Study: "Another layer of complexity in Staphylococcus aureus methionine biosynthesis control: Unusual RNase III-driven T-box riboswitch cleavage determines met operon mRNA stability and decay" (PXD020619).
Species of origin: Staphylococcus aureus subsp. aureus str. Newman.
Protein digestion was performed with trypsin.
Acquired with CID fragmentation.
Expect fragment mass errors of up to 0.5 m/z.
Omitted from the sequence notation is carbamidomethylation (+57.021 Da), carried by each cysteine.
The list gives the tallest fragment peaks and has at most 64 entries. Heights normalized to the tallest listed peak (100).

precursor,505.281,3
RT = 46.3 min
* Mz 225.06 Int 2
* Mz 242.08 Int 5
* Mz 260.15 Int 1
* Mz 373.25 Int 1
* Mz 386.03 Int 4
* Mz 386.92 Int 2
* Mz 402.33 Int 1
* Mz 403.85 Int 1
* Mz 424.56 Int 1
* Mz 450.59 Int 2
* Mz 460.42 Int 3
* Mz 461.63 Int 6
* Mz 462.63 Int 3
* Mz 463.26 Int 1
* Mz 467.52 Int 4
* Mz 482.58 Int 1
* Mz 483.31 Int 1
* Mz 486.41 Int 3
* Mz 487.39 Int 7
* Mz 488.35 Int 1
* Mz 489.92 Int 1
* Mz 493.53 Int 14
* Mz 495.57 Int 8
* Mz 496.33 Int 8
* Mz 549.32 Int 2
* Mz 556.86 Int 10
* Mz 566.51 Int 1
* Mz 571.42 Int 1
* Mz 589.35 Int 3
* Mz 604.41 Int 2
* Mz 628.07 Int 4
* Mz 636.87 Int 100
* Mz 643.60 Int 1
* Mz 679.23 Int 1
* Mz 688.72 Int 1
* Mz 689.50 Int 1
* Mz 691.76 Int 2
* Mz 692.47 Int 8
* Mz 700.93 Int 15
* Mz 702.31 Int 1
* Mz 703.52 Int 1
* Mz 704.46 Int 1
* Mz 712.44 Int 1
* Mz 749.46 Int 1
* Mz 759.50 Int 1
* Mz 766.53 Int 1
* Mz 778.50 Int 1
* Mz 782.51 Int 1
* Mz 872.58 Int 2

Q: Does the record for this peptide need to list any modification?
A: Yes, it carries a heavy SILAC label on K11 and a heavy SILAC label on R12.

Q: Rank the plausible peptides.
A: IQCIVEAEHLK[+8.0142]R[+10.0083] (almost certain, 99%)

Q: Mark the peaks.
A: 636.87 [y10^2] | 700.93 [y11^2] | 556.86 [y9^2] | 242.08 [b2] | 628.07 [y10-H2O^2]

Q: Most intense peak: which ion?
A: The signal at m/z 636.87 corresponds to y10^2, namely the last 10 residues (CIVEAEHLKR), charge 2+.

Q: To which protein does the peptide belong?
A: Guanylate kinase (gmk, P65219), residues 180 to 191.

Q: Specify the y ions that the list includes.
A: y9, y10 and y11.

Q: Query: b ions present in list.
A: b2.